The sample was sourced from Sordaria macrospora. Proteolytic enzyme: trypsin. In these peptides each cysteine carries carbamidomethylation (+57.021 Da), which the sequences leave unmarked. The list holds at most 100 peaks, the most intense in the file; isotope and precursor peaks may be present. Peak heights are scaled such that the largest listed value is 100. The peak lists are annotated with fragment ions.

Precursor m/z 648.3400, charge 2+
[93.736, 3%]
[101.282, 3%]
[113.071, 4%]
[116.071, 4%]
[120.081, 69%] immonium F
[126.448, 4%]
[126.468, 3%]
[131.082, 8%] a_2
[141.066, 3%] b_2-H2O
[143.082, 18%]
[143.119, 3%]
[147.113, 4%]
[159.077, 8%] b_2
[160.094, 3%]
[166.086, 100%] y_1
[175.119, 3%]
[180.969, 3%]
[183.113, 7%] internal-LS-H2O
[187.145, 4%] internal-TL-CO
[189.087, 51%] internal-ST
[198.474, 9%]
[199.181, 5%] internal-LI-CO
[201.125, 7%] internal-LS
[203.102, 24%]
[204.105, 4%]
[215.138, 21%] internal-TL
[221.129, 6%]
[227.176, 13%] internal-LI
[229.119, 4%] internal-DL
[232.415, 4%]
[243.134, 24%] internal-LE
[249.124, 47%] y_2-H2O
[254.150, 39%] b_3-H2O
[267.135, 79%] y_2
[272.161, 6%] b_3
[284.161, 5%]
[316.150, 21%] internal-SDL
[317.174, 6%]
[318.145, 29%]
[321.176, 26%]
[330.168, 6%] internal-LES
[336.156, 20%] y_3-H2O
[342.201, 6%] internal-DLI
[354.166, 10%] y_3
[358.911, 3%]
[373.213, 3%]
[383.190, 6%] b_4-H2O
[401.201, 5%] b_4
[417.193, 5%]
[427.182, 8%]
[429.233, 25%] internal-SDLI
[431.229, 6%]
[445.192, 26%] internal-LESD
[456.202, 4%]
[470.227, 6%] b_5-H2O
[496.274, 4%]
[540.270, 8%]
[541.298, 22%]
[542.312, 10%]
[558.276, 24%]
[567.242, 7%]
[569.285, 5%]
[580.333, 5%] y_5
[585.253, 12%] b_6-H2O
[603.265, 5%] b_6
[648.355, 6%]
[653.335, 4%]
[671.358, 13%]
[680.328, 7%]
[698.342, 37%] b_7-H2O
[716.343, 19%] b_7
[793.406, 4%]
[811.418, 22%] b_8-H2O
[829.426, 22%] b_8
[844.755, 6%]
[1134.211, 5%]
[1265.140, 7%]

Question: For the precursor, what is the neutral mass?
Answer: Neutral mass: 1294.665 Da; formula: (m/z − 1.00728) × 2.

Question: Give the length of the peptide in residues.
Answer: Its length is 12 residues.

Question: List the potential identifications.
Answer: GTLESDLILSTF (99%)